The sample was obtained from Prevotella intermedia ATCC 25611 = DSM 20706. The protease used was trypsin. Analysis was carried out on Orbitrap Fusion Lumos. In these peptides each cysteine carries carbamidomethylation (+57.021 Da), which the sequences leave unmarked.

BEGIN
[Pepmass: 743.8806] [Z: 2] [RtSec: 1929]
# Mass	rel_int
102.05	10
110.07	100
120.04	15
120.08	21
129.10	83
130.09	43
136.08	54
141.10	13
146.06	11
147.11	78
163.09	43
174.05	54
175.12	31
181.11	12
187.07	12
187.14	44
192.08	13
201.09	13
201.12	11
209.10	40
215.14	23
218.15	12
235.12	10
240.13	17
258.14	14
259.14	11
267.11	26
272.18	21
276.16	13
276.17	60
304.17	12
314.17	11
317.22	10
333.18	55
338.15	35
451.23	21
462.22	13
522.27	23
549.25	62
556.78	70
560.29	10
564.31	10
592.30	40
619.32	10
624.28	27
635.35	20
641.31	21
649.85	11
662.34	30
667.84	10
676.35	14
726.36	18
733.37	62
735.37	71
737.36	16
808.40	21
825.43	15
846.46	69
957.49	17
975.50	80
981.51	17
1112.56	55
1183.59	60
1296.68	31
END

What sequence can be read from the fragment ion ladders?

The precursor at m/z 743.8806 with charge 2+ has a neutral mass of 1485.747 Da.

From the C-terminus, the y series, with water plus one proton (19.018) as its origin:
y1 147.11: +128.09 = K
y2 276.16: +129.05 = E
y3 333.18: +57.02 = G
y4 462.22: +129.04 = E
y5 549.25: +87.03 = S
y6 662.34: +113.09 = L/I
y7 733.37: +71.03 = A
y8 846.46: +113.09 = L/I
y9 975.50: +129.04 = E
y10 1112.56: +137.06 = H
y11 1183.59: +71.03 = A
y12 1296.68: +113.09 = L/I
Remaining mass between the last y ion and MH+: 190.07 = W(+3.99)

With a proton (1.007) as the starting point, the b ladder from the N-terminus reads:
b2 304.17: +303.16 = a gap that may be F + R (this step gives no order)
b(n) 641.31: +337.14 = an unread stretch
b(n) 825.43: +184.12 = a gap that may be A + L/I (this step gives no order)

The matched peptide reads W(kyn)IAHEIAISEGEK and has a calculated mass of 1485.746 Da. Telling L from I takes more than these masses.

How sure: high, 90%
Fragment annotation:
102.05 → immonium E
110.07 → immonium H
129.10 → y_1-H2O+
130.09 → y_1-NH3+
147.11 → y_1+
163.09 → a_1+
181.11 → int. AH-CO
187.07 → int. EG
201.12 → int. IS
209.10 → int. AH
258.14 → y_2-H2O+
267.11 → int. HE
276.16 → y_2+
276.17 → a_2+
304.17 → b_2+
314.17 → int. EIA
333.18 → y_3+
338.15 → int. AHE
451.23 → int. IAHE
462.22 → y_4+
549.25 → y_5+
556.78 → y_10++
592.30 → y_11++
641.31 → b_5+
662.34 → y_6+
733.37 → y_7+
735.37 → prec-NH3++
825.43 → b_7+
846.46 → y_8+
957.49 → y_9-H2O+
975.50 → y_9+
1112.56 → y_10+
1183.59 → y_11+
1296.68 → y_12+